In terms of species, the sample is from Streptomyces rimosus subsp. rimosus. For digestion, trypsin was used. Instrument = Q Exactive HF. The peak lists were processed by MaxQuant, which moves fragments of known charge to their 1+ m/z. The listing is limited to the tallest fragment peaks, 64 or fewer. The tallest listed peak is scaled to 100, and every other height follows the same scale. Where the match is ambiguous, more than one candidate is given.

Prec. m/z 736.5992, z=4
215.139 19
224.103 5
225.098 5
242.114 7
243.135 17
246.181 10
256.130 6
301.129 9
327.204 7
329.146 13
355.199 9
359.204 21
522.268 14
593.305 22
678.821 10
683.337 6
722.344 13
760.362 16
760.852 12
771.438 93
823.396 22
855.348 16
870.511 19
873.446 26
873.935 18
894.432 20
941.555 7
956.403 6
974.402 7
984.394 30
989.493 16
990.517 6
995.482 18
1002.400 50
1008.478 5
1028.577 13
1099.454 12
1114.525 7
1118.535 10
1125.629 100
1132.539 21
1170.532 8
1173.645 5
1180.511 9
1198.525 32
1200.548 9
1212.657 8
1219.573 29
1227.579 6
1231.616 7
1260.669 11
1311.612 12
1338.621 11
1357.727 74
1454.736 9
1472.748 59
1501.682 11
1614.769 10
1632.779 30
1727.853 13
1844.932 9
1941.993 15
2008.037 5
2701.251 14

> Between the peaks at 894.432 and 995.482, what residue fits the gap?
The match is threonine (T): gap 101.050, residue mass 101.048.

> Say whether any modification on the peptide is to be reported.
Nope.

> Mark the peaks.
359.204	y3
522.268	y4
593.305	y5
722.344	y6
823.396	y7
894.432	y8
995.482	y9
1132.539	y10
1219.573	y11
678.821	y12^2+
1632.779	y14
1844.932	y16
1941.993	y17
2701.251	y23
243.135	b2
1002.400	b8
1099.454	b9
1198.525	b10
1311.612	b11
1114.525	y10-H2O
1338.621	y12-H2O
1501.682	y13-H2O
1614.769	y14-H2O
1727.853	y15-H2O
855.348	b7-H2O
984.394	b8-H2O
1180.511	b10-H2O
215.139	a2
974.402	a8
1170.532	a10
225.098	internal-HS
301.129	internal-YH

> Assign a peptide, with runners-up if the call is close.
ELDDRDEEPVIIYHSHTATEAYPSR 99%